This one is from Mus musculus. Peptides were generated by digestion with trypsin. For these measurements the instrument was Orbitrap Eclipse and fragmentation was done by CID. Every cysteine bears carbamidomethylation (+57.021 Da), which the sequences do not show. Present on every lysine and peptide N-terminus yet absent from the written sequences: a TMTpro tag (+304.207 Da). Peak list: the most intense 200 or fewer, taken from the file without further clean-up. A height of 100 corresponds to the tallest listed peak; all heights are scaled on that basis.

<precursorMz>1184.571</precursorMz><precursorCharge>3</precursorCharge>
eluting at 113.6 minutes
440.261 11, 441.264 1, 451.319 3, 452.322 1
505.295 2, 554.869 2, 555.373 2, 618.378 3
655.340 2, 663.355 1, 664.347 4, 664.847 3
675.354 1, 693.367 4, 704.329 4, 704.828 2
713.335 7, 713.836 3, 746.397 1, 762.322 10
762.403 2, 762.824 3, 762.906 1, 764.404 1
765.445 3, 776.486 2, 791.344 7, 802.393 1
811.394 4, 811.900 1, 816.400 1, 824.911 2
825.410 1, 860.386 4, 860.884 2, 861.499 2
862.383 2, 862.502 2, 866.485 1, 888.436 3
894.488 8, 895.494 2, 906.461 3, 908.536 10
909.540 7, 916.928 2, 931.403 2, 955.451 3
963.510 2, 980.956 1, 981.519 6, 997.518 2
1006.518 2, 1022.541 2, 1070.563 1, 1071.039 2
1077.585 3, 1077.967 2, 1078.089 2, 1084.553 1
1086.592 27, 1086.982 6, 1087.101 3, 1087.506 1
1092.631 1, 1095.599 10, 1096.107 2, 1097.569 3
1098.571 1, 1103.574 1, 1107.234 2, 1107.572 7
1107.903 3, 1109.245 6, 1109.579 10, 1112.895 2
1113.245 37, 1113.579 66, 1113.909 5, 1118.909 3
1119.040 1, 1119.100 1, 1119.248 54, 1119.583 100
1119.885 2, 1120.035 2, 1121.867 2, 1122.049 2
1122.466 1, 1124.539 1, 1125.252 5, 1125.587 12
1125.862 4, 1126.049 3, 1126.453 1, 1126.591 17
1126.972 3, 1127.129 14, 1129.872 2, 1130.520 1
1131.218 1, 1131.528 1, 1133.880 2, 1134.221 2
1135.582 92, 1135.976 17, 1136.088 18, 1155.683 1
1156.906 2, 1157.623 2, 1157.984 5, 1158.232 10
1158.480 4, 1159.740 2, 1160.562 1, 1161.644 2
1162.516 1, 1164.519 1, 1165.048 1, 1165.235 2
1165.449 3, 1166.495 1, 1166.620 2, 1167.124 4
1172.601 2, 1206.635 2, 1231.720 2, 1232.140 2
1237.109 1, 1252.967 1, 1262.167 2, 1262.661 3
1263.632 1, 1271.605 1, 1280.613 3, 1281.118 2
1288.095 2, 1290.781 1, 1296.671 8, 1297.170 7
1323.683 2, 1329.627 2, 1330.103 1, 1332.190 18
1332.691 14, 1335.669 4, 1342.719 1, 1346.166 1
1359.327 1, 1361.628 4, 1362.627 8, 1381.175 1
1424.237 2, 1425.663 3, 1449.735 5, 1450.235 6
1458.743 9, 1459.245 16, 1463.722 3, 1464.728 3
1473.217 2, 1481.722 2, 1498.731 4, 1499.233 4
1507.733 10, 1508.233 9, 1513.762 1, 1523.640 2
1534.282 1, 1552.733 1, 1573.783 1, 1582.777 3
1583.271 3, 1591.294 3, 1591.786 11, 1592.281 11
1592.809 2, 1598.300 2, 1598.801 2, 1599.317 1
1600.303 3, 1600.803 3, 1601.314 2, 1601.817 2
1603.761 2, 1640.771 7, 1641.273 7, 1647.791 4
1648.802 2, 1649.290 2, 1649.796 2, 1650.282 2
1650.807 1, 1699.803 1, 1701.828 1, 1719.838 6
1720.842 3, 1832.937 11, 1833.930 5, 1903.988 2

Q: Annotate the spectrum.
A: 440.261 (y4); 791.344 (y7 +PSS(ph)); 862.383 (y8 +A); 1523.640 (y14); 762.322 (y14^2); 860.386 (y16^2 +PV); 916.928 (y17^2 +L); 980.956 (y19^2 +GA); 505.295 (b2 +AE); 618.378 (b3 +L); 765.445 (b4 +F); 894.488 (b5 +E); 981.519 (b6 +S); 1206.635 (b8 +PQ); 1335.669 (b9 +E); 1463.722 (b10 +Q); 1591.786 (b11 +Q); 1719.838 (b13 +GA); 1832.937 (b14 +L); 1262.167 (b21^2); 1381.175 (b23^2 +S(ph)A); 1473.217 (b25^2 +PS); 1640.771 (b28^2 +S(ph)PA); 693.367 (y7-H3PO4); 764.404 (y8-H3PO4); 931.403 (y9-H3PO4); 1087.506 (y10-H3PO4); 1271.605 (y12-H3PO4); 1425.663 (y14-H3PO4); 713.335 (y14-H3PO4^2); 811.394 (y16-H3PO4^2); 1124.539 (y22-H3PO4^2); 1164.519 (y22-H2O^2); 1237.109 (y24-H3PO4^2); 1280.613 (y25-H3PO4^2); 963.510 (b6-H2O); 1573.783 (b11-H2O); 1701.828 (b13-H2O); 1296.671 (b22-H3PO4^2); 1332.190 (b23-H3PO4^2); 1424.237 (b25-H3PO4^2); 1507.733 (b26-H3PO4^2); 441.264 (y4+i); 713.836 (y14-H3PO4^2+i); 762.824 (y14^2+i); 811.900 (y16-H3PO4^2+i); 860.884 (y16^2+i); 895.494 (b5+i); 1262.661 (b21^2+i); 1281.118 (y25-H3PO4^2+i); 1297.170 (b22-H3PO4^2+i); 1332.691 (b23-H3PO4^2+i); 1464.728 (b10+i); 1508.233 (b26-H3PO4^2+i); 1641.273 (b28^2+i); 1720.842 (b13+i); 1833.930 (b14+i)

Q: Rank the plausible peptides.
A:
1) AELFESPQEQQGALPVPGPSRS(ph)APSS(ph)PAPR | 85%
2) AELFESPQEQQGALPVPGPS(ph)RSAPSS(ph)PAPR | 10%
The fragments leave the site open.

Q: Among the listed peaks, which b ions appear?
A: b2, b3, b4, b5, b6, b8, b9, b10, b11, b13, b14, b21, b23, b25 and b28.

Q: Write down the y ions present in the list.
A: y4, y7, y8, y14, y16, y17 and y19.

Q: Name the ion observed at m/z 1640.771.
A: The signal at m/z 1640.771 is annotated b28^2: the first 28 residues (AELFESPQEQQGALPVPGPSRSAPSSPA), charge 2+.

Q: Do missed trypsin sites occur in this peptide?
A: 1 missed, following R21.